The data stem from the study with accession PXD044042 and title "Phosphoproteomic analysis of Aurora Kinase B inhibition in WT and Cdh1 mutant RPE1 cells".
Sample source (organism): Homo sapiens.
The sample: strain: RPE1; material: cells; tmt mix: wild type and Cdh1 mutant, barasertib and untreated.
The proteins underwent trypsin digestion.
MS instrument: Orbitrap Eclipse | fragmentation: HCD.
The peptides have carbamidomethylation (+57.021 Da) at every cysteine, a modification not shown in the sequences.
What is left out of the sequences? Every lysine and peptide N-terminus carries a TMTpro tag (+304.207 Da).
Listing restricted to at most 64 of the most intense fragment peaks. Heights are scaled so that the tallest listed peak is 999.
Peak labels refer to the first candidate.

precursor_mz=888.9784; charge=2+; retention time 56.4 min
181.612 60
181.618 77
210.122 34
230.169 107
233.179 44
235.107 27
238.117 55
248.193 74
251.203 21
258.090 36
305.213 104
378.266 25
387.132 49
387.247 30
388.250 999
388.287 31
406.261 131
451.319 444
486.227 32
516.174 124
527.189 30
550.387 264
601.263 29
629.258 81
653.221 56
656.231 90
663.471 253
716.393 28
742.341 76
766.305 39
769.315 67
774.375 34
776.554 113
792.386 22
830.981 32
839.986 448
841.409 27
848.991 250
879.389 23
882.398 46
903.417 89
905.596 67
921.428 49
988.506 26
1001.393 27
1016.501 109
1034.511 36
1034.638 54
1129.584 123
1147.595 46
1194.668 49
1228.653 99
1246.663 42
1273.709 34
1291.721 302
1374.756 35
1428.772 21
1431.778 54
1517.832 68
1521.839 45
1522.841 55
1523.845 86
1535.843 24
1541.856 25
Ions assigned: 451.319 (y1), 550.387 (y2), 663.471 (y3), 776.554 (y4), 905.596 (y5), 1034.638 (y6), 1194.668 (y7), 1291.721 (y8), 486.227 (b1), 1001.393 (b5), 1273.709 (y8-H2O), 774.375 (b4-H3PO4), 903.417 (b5-H3PO4), 1016.501 (b6-H3PO4), 1129.584 (b7-H3PO4), 1228.653 (b8-H3PO4), 839.986 (parent-H3PO4++), 258.090 (int(PC)), 387.132 (int(PCE)), 516.174 (int(PCEE)), 629.258 (int(PCEEI)), 742.341 (int(PCEEIL)), 305.213 (intact tag)
Possible identities:
  T[+79.9663]PCEEILVK [near certain]
Modifications: phosphorylation on T1 | Molecular formula: C63[13C]14H132N13[15N]4O25PS | Precursor error: +1.8 ppm | Share of listed intensity explained: 50% | Cleavages seen: 8 of 8 | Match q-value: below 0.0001 | Precursor neutral mass: 1775.942 Da | Residues whose order the peaks leave open: none